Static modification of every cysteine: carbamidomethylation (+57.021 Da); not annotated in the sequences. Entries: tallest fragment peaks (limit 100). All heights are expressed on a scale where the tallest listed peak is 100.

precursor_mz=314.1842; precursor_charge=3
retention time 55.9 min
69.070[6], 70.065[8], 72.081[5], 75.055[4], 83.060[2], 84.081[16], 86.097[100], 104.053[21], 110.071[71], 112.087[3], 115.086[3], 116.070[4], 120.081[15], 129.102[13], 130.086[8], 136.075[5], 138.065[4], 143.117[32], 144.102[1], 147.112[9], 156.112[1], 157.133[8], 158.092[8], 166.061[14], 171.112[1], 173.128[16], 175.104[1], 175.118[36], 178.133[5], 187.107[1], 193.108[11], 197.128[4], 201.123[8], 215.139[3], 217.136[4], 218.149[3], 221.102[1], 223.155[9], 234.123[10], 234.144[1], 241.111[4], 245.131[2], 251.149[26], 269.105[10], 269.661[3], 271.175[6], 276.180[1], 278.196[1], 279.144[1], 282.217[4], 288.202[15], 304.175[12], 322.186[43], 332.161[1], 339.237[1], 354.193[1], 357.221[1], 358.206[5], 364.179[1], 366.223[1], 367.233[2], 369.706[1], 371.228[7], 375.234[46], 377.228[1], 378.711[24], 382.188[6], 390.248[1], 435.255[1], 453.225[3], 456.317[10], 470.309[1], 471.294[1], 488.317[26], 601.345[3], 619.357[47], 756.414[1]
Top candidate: ALHMISLR (high)
Modifications: none | Molecular formula: C41H73N13O10S | Calculated monoisotopic mass: 939.5324 Da | Bond coverage: 7 of 7 | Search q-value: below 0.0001 | From protein: MVP (MEDL_1283, A0A8S3PVS6) | Precursor neutral mass: 939.531 Da | Residues whose order the peaks leave open: none
Marked peaks:
mz,ion
86.097,Imm-L/I
104.053,Imm-M
110.071,Imm-H
112.087,Imm-R-NH3
157.133,a2
158.092,y1-NH3
173.128,int(IS-CO)
175.118,y1
201.123,int(IS)
217.136,int(MI-CO)
223.155,int(LH-CO)
241.111,int(HM-CO)
245.131,int(MI)
251.149,int(LH)
269.105,int(HM)
271.175,y2-NH3
288.202,y2
304.175,b3-H2O
322.186,b3
332.161,int(MIS)
357.221,y3-H2O
358.206,y3-NH3
369.706,y6-H2O^2+
375.234,y3
378.711,y6^2+
382.188,int(LHM)
435.255,y7^2+
453.225,b4
470.309,y4-H2O
471.294,y4-NH3
488.317,y4
601.345,y5-H2O
619.357,y5
756.414,y6

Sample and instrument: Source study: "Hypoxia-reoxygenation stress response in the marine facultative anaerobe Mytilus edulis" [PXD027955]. Species: Mytilus edulis. Conditions of this sample: material: digestive gland mitochondria; extract: phosphoprotein enrichment; treatment: hypoxia-reoxygenation (10 min anoxia, 15 min reoxygenation). Digestion enzyme: trypsin. The instrument in this experiment was Q Exactive.